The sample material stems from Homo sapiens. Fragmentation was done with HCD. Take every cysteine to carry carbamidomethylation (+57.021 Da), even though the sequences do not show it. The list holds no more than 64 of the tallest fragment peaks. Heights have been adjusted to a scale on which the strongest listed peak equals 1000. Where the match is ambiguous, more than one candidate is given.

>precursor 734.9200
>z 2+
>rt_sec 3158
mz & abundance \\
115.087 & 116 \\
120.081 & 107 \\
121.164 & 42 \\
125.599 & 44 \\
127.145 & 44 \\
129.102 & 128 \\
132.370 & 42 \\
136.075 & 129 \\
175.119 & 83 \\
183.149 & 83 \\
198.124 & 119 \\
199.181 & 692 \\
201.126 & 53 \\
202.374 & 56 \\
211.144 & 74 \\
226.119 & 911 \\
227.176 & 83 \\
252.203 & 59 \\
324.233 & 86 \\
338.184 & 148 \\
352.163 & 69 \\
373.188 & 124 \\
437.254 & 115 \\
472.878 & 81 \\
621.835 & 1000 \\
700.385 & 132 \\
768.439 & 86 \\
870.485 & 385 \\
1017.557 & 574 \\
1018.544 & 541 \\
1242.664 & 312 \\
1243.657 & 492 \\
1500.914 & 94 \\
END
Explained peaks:
175.12	y1 +R
338.18	y2 +Y
700.39	y5 +FSK
870.49	y7 +GL
1017.56	y8 +F
1242.66	y10 +PQ
621.84	y10^2
227.18	b2 +LI
324.23	b3 +P
199.18	a2
183.15	internal-IP-CO
198.12	internal-PQ-CO
211.14	internal-IP
226.12	internal-PQ
373.19	internal-PQF
120.08	imm F
136.08	imm Y
Interpretation: LIPQFGLFSKYR
Conf.: 0.99
Calculated monoisotopic mass: 1467.8238 Da | Mass error: +1.1 ppm | Explained intensity: 71% | Protein match: Serine protease inhibitor Kazal-type 2 (SPINK2, P20155) | Location: 21-32 | Precursor neutral mass: 1467.825 Da | Order not shown by the fragments: G6-L7, F8-K10